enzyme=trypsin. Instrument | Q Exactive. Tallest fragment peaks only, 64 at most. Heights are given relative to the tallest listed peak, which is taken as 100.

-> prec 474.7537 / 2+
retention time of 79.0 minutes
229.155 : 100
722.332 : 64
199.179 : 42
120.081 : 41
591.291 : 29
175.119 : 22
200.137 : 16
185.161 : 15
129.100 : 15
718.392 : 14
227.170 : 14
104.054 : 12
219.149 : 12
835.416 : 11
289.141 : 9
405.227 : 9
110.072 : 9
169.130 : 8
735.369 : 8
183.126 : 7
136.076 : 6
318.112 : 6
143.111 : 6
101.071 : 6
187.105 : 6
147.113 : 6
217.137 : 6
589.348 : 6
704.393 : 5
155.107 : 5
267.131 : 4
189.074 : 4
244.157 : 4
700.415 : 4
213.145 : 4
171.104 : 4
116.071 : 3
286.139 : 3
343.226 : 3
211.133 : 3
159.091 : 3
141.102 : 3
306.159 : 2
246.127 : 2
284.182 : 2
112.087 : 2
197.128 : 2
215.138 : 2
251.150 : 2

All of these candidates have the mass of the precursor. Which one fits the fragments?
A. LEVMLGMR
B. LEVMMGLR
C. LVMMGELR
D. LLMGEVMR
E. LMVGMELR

Answer D: LLMGEVMR. b and y ions with a match: 3 for A, 2 for B, 2 for C, 6 for D and 2 for E.

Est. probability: 0.99
Peak assignments: 175.119 (y1) | 306.159 (y2) | 405.227 (y3) | 591.291 (y5) | 722.332 (y6) | 835.416 (y7) | 199.179 (a2) | 286.139 (internal GEV) | 318.112 (internal MGE) | 104.054 (immonium M) | 112.087 (immonium R-NH3)